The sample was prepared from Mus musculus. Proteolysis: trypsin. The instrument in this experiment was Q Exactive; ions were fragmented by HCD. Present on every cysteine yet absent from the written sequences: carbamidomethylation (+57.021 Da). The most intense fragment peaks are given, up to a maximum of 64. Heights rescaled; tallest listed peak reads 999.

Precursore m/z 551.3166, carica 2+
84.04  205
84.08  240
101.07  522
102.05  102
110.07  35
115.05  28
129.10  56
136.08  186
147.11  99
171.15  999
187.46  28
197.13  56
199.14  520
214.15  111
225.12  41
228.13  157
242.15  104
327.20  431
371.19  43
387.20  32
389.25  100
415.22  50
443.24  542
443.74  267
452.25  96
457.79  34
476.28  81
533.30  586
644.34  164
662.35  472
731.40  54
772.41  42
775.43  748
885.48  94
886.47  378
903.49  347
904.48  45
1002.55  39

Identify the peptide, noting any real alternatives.
#1 VVQLEGSK(+114.04)K (prob. 0.99)

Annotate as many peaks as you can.
84.04,imm(E-H2O)
84.08,imm(K-NH3)
101.07,imm(Q)
102.05,imm(E)
129.10,y1-H2O
147.11,y1
171.15,a2
199.14,b2
214.15,QL-CO internal
228.13,VQ internal
242.15,QL internal
327.20,b3
371.19,QLE internal
389.25,y2
443.24,y7-H2O++
443.74,y7-NH3++
452.25,y7++
476.28,y3
533.30,y4
644.34,y5-H2O
662.35,y5
775.43,y6
885.48,y7-H2O
886.47,y7-NH3
903.49,y7
1002.55,y8

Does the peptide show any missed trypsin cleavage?
None present.

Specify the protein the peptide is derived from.
6-phosphogluconate dehydrogenase, decarboxylating (Pgd, Q9DCD0), residues 309 to 317.

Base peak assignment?
The ion a2 gives the peak at m/z 171.15; it corresponds to the first 2 residues (VV), charge 1+, minus CO.